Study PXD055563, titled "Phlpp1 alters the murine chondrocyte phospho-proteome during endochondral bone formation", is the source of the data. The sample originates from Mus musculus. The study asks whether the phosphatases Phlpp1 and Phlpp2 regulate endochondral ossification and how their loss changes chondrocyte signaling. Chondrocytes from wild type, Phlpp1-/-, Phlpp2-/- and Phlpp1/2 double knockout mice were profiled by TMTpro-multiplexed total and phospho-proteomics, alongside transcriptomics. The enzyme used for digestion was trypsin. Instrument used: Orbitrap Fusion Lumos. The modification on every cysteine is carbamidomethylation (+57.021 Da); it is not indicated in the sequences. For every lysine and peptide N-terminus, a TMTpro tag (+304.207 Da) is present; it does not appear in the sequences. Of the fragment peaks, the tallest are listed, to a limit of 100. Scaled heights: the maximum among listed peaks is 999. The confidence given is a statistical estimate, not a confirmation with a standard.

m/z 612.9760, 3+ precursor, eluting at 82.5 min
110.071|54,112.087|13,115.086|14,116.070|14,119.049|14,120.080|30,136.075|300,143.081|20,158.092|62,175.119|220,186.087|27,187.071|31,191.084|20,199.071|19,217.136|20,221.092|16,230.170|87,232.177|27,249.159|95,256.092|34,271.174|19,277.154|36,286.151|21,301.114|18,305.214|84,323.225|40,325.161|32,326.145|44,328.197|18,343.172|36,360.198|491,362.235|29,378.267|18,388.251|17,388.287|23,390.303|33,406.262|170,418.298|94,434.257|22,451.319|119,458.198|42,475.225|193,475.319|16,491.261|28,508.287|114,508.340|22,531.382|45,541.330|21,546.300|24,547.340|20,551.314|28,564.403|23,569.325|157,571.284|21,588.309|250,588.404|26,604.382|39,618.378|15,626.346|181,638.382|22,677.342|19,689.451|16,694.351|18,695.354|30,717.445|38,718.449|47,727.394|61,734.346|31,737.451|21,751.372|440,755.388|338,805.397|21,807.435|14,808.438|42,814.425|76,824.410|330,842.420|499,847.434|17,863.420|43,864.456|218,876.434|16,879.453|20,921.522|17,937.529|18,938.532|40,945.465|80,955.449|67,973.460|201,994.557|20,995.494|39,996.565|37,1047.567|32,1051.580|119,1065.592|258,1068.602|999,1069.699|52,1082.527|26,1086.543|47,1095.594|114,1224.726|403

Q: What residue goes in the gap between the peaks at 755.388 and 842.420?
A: The gap amounts to 87.032; the matching residue is serine (S) at residue mass 87.032.

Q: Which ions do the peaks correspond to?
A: 175.12 y1 +R; 360.20 y3 +GQ; 475.23 y4 +D; 588.31 y5 +L; 751.37 y6 +Y; 864.46 y7 +L; 995.49 y8 +M; 1082.53 y9 +S; 406.26 b1 +T; 569.33 b2 +Y; 626.35 b3 +G; 755.39 b4 +E; 842.42 b5 +S; 973.46 b6 +M; 1086.54 b7 +L; 158.09 y1-NH3; 286.15 y2-NH3; 343.17 y3-NH3; 458.20 y4-NH3; 571.28 y5-NH3; 734.35 y6-NH3; 847.43 y7-NH3; 551.31 b2-H2O; 824.41 b5-H2O; 955.45 b6-H2O; 378.27 a1; 541.33 a2; 727.39 a4; 814.43 a5; 945.47 a6; 186.09 internal GQ; 187.07 internal GE; 221.09 internal YG; 249.16 internal LY-CO; 277.15 internal LY; 301.11 internal DGQ; 112.09 imm. R-NH3; 136.08 imm. Y; 305.21 tag ion

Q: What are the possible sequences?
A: {"TYGESMLYLDGQR": "99%"}
Likely also present: LIGEYGLR (2+, m/z 612.87): 508.29 y4; 531.38 b2; 588.40 b3; 694.35 y6; 717.45 b4; 807.44 y7; 937.53 b6